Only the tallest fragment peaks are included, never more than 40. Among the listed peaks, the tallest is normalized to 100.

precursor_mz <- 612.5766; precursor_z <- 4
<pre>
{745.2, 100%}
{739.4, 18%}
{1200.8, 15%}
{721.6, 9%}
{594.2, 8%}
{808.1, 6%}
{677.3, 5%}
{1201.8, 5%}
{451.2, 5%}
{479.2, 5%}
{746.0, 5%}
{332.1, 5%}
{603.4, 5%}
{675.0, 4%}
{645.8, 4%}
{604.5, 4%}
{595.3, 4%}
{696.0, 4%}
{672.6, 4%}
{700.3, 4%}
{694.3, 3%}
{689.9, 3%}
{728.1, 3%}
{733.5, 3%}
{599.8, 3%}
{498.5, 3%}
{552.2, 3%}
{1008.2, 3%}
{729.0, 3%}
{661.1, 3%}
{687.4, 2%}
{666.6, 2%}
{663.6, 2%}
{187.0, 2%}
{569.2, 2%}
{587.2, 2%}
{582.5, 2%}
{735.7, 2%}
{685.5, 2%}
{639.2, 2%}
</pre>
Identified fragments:
- 745.2: y19³⁺
- 739.4: y19-H2O³⁺
- 721.6: y18³⁺
- 808.1: y13²⁺
- 728.1: b13²⁺
- 1008.2: y17²⁺
- 187.0: a2
ID: TIAFTNNAFNNVFKEFNISKK
Assignment confidence: 90%
Modifications: none
Calculated mass: 2446.2645 Da
Share of listed intensity explained: 52%
Cleavages seen: 5 of 20
Protein: Putative P216 surface protein (MHJ_0493, Q4A9J2)
Protein positions: 1855-1875
Organism: Mesomycoplasma hyopneumoniae
Neutral mass: 2446.277 Da

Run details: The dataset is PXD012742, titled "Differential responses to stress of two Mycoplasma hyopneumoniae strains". Organisms in this study: Mesomycoplasma hyopneumoniae J and Mesomycoplasma hyopneumoniae 7448. Recorded for this sample: strain: 7448; treatment: control (no stress). The enzyme used for digestion was trypsin. The instrument in this experiment was LTQ Orbitrap Elite; ions were fragmented by CID. Fragment masses are of low resolution, good to about 0.5 m/z.